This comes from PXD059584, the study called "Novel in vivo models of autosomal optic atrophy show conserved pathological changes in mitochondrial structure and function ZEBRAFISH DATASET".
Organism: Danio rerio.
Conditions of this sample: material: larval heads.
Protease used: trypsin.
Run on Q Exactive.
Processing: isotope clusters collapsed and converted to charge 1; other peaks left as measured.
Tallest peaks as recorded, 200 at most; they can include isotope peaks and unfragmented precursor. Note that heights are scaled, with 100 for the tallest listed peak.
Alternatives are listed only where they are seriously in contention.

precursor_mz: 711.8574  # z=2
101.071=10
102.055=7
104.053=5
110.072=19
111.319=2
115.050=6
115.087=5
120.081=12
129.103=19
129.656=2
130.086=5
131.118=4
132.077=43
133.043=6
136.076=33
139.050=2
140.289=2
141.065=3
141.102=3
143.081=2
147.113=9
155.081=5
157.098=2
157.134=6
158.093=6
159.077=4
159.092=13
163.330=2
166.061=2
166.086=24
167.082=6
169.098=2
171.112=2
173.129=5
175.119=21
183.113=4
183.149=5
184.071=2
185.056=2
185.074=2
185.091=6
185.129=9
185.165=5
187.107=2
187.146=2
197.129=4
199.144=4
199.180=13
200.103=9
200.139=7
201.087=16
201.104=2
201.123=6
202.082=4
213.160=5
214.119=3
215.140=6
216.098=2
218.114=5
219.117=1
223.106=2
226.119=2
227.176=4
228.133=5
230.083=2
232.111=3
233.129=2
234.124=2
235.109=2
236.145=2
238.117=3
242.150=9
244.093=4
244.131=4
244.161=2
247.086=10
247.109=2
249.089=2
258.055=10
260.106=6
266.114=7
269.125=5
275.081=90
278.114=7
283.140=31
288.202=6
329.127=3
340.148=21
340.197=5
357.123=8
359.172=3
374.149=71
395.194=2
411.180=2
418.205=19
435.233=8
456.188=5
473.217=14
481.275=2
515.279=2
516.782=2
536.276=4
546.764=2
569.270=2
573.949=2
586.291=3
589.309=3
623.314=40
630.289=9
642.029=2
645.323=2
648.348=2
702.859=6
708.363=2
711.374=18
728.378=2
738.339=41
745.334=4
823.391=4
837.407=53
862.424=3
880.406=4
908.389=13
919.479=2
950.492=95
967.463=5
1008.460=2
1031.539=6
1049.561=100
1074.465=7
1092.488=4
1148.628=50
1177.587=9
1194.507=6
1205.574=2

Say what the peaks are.
175.119 y1 | 435.233 y3 | 536.276 y4 | 623.314 y5 | 738.339 y6 | 837.407 y7 | 950.492 y8 | 1049.561 y9 | 1148.628 y10 | 275.081 b2 | 374.149 b3 | 473.217 b4 | 158.093 y1-NH3 | 418.205 y3-NH3 | 258.055 b2-NH3 | 357.123 b3-NH3 | 456.188 b4-NH3 | 569.270 b5-NH3 | 247.086 a2 | 185.165 int(VL-CO) | 199.144 int(VV) | 213.160 int(VL) | 232.111 int(C(cam)V-CO) | 260.106 int(C(cam)V) | 359.172 int(C(cam)VV) | 133.043 imm(C(cam)) | 136.076 imm(Y)

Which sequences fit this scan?
NC(cam)VVLVDSTPYR
Confidence: 99%

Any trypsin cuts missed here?
Zero missed sites.

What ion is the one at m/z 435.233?
The ion at m/z 435.233 is y3, corresponding to the last 3 residues (PYR), charge 1+.

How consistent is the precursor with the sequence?
Calculation gives m/z 711.8559, hence an error of +2.1 ppm.

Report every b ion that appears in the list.
b2, b3 and b4.